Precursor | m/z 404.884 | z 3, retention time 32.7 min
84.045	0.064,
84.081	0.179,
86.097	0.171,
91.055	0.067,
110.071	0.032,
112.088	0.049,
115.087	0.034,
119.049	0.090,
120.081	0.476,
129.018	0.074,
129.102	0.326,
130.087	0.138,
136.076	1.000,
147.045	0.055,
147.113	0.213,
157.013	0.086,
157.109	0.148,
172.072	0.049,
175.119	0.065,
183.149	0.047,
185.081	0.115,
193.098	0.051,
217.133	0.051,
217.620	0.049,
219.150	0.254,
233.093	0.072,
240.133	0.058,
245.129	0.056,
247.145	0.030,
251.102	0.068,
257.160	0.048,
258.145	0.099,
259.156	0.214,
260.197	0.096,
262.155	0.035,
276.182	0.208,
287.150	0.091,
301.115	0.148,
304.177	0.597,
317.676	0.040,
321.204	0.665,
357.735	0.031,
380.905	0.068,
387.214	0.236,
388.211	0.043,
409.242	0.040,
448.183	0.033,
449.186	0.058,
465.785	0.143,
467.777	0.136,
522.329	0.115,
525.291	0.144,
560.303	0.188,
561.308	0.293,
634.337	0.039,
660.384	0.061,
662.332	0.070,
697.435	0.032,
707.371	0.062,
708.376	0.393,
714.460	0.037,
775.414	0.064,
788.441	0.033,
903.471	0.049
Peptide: YDGYARVIQK (highly likely)
Explained intensity: 31%; Backbone bonds with an ion: 4 of 9; Source protein: Unconventional myosin-Ie (Myo1e, E9Q634); Residues: 695-704; Protein's organism: Mus musculus; Measured neutral mass: 1211.630 Da; Order taken from the database: G3-Y4, A5-Q9
Fragment ions: 84.045 (imm. Q-NH3), 84.081 (imm. K-NH3), 86.097 (imm. L/I), 112.088 (imm. R-NH3), 129.102 (y1-H2O+), 130.087 (y1-NH3+), 136.076 (imm. Y), 147.113 (y1+), 251.102 (a2+), 257.160 (y2-H2O+), 258.145 (y2-NH3+), 357.735 (y6++), 467.777 (y8++), 525.291 (y9++), 697.435 (y6-NH3+), 714.460 (y6+)

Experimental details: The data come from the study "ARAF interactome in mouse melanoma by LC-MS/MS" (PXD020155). The specimen is from Mus musculus. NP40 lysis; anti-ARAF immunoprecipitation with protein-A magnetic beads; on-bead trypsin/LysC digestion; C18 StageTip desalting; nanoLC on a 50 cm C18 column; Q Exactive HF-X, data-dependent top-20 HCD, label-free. Recorded for this sample: strain: NRAS-mutated mouse melanoma cells; material: cultured melanoma cells; medium: HAM F-12 with 10% fetal bovine serum; extract: anti-ARAF immunoprecipitation, on-bead tryptic digest. The proteins underwent trypsin digestion. Spectra from Q Exactive HF-X, fragmentation method HCD.